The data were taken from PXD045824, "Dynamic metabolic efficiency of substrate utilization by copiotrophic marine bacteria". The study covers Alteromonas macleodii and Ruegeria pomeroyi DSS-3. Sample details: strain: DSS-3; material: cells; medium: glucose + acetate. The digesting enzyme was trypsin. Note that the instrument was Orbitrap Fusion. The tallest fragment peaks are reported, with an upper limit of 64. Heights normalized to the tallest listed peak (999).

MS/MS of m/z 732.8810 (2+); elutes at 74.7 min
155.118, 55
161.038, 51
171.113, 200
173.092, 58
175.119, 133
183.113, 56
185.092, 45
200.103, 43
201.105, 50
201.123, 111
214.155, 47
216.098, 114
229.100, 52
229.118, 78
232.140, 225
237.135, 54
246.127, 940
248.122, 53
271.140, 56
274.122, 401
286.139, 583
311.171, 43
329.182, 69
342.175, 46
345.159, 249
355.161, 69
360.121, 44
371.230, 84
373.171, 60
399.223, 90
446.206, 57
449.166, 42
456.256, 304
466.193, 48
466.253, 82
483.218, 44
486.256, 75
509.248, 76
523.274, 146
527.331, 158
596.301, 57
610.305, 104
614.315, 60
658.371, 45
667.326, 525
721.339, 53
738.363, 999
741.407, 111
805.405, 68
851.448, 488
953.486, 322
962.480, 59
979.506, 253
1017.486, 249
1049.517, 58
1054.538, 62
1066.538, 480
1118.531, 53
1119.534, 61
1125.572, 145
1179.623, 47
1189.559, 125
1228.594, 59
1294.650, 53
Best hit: GLDLSQIAGSGPHGR
ID confidence: 0.99
Runners-up: none found
Mods: none; Formula: C61H101N21O21; Calculated monoisotopic mass: 1463.7481 Da; Precursor mass error: -0.4 ppm; Intensity explained: 55%; Bonds covered: 12 of 14; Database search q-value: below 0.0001; Source protein: Acetyltransferase component of pyruvate dehydrogenase complex (pdhC, Q5LR87); Position in protein: 146-160; Residues the ladder does not order: G1-L2, P12-H13
Fragment annotation: 171.113 is b2; 175.119 is y1; 183.113 is int. LS-18; 201.123 is int. LS; 216.098 is int. SQ; 229.118 is int. LD; 232.140 is y2; 286.139 is b3; 311.171 is int. LSQ-18; 329.182 is int. LSQ; 371.230 is a4; 399.223 is b4; 466.253 is y4; 486.256 is b5; 523.274 is y5; 596.301 is b6-18; 610.305 is y6; 614.315 is b6; 667.326 is y7; 721.339 is y8-17; 738.363 is y8; 851.448 is y9; 962.480 is y10-17; 979.506 is y10; 1049.517 is y11-17; 1066.538 is y11; 1179.623 is y12; 1294.650 is y13
Probably mixed in: C(cam)IATPDM(ox)MPVVGR (2+), giving 274.122 is b2; 345.159 is b3; 446.206 is b4; 527.331 is y5; 658.371 is y6; 805.405 is y7; 1017.486 is y9; 1118.531 is y10